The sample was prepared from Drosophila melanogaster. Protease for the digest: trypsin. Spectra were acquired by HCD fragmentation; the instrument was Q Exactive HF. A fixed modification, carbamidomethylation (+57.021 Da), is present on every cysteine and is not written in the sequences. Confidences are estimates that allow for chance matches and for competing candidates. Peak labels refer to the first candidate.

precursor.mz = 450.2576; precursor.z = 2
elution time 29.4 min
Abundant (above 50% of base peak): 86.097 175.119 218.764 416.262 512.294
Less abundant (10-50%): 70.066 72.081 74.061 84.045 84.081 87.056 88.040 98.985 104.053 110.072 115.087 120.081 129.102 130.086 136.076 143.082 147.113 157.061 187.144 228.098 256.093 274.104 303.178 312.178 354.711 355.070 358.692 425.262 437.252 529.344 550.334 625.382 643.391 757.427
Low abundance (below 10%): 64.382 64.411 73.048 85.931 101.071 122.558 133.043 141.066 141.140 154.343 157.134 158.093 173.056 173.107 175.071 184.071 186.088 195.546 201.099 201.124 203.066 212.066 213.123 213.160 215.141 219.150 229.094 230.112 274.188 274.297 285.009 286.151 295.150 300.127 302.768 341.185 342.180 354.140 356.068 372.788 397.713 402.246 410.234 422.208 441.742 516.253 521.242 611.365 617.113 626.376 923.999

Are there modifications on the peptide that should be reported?
No.

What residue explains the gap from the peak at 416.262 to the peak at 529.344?
With a residue mass of 113.084, leucine or isoleucine (L/I) matches the gap of 113.082.

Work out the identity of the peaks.
86.10 [imm(L/I)] | 175.12 [y1] | 416.26 [y3] | 115.09 [a2] | 303.18 [y2] | 643.39 [y5] | 87.06 [imm(N)] | 143.08 [b2] | 529.34 [y4] | 84.05 [imm(Q-NH3)] | 757.43 [y6] | 286.15 [y2-NH3] | 101.07 [imm(Q)] | 441.74 [prec-NH3^2+] | 342.18 [int NNL] | 354.14 [b4-NH3] | 158.09 [y1-NH3]

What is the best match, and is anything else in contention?
AANNLIQR, secure
Likely interfering peptide: DGTLSIHR/2 at m/z 449.74, with 173.06 [b2] | 274.10 [b3] | 312.18 [y2] | 425.26 [y3] | 512.29 [y4] | 625.38 [y5]